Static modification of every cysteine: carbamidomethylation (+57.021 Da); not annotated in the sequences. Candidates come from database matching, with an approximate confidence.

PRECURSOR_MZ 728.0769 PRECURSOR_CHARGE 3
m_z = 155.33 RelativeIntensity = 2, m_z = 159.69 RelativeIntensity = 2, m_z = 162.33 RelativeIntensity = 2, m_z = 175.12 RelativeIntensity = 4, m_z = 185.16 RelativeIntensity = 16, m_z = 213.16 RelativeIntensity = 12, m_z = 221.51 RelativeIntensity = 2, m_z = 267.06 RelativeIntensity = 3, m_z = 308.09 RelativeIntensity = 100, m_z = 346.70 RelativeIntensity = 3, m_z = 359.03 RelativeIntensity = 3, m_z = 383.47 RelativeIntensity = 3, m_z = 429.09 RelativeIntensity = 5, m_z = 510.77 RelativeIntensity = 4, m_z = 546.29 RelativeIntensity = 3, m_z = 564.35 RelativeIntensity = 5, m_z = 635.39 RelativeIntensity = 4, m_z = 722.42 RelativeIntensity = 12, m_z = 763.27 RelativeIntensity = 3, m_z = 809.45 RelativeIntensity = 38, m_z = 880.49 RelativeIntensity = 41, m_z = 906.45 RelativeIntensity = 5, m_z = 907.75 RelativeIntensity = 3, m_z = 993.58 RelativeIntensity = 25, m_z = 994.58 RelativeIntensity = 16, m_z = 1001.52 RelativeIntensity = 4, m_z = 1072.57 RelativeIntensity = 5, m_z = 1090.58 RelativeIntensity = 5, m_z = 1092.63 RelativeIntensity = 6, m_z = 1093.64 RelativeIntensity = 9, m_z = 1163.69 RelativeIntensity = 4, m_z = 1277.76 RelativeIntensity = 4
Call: LVFTSAEGTLAVLASSAYLLR
Reliability: high, 99%
Modifications: none
Formula: C100H164N24O30
Mass error: +2.0 ppm
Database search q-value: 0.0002
Peak identities:
175.12  y1+
185.16  a2+
213.16  b2+
564.35  y4+
635.39  y5+
722.42  y6+
809.45  y7+
880.49  y8+
906.45  b9+
993.58  y9+
1001.52  b10-H2O+
1072.57  b11-H2O+
1090.58  b11+
1092.63  y10+
1163.69  y11+

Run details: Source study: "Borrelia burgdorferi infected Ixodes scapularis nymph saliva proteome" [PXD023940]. Sample conditions: organism: Ixodes scapularis; material: saliva. enzyme=trypsin. The spectra were recorded on Q Exactive.